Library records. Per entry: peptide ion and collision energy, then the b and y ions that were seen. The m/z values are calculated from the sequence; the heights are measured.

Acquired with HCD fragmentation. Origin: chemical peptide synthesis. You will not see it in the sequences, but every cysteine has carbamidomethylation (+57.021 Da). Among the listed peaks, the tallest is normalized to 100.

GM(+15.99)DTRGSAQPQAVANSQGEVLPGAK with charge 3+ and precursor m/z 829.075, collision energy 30
147.113(5) y1; 218.150(4) y2; 275.171(5) y3; 372.224(100) y4; 485.308(18) y5
509.225(6) b10^2; 573.254(38) b11^2; 584.377(12) y6; 608.772(77) b12^2; 658.307(17) b13^2
693.825(7) b14^2; 770.441(34) y8; 794.363(8) b16^2; 898.499(8) y9; 920.389(27) b9
951.424(10) b19^2; 985.531(19) y10; 1145.500(9) b11; 1170.611(30) y12; 1216.537(18) b12
1315.606(11) b13; 1386.643(12) b14

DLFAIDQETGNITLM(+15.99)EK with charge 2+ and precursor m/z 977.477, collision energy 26
147.113(4) y1; 229.118(23) b2; 276.155(9) y2; 376.187(53) b3; 423.191(32) y3
447.224(100) b4; 536.275(13) y4; 560.308(16) b5; 637.323(39) y5; 750.407(8) y6
863.422(9) y15^2; 864.450(5) y7; 921.471(25) y8; 932.436(9) b8; 1022.519(37) y9
1151.561(25) y10; 1279.620(14) y11; 1317.632(6) b12; 1394.647(69) y12; 1507.731(19) y13
1578.768(9) y14

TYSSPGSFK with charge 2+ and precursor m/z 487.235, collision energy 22
147.113(1) y1; 265.118(51) b2; 268.147(1) y5^2; 294.181(1) y2; 352.150(5) b3
355.179(1) y7^2; 381.213(1) y3; 436.711(4) y8^2; 438.235(1) y4; 439.182(1) b4
535.287(12) y5; 622.320(10) y6; 680.289(1) b7; 709.352(100) y7; 827.357(1) b8
872.415(3) y8